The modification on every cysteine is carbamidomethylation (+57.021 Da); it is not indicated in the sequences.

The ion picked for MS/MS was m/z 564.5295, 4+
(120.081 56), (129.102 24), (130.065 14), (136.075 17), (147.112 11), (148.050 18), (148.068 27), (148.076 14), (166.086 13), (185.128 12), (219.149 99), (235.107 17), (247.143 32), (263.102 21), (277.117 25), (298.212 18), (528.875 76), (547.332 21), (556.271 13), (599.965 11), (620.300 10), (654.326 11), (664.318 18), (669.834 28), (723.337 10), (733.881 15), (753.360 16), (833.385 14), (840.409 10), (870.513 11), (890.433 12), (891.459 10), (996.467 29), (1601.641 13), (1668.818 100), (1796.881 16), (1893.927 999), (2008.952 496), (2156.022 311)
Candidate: VFDPQSDKPSKWWTCFVK
Est. probability: 0.99
Lower-ranked matches: nothing close
Calculated monoisotopic mass: 2254.0881 Da; Precursor mass error: +0.3 ppm; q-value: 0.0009; Protein match: Actin-related protein 2/3 complex subunit 3 (Arpc3, Q9JM76); Precursor neutral mass: 2254.089 Da
Matched peaks: Imm-F = 120.081, y(1)-H2O = 129.102, y(1) = 147.112, a(2) = 219.149, internal FD-CO = 235.107, b(2) = 247.143, internal FD = 263.102, internal PQSDK = 556.271, y(5) = 654.326, y(10)++ = 669.834, y(11)++ = 733.881, y(6) = 840.409, y(14)-NH3++ = 890.433, b(9)-H2O = 996.467, y(13) = 1668.818, y(14) = 1796.881, y(15) = 1893.927, y(16) = 2008.952, y(17) = 2156.022

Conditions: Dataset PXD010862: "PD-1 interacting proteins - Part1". The sample derives from Mus musculus. The study identifies proteins interacting with the coinhibitory receptor PD-1 in primary mouse CD4+ effector T cells by affinity purification of endogenously Twin-Strep-tagged PD-1 followed by mass spectrometry. Cells from PD-1-OST knock-in mice and from wild-type control mice were left unstimulated or treated with pervanadate for 2, 5 or 15 min, in three independent biological replicates. Digested with trypsin. Instrument used: Orbitrap Fusion Lumos. Multiply charged fragments may be listed at their singly charged m/z, since the data were charge-deconvoluted.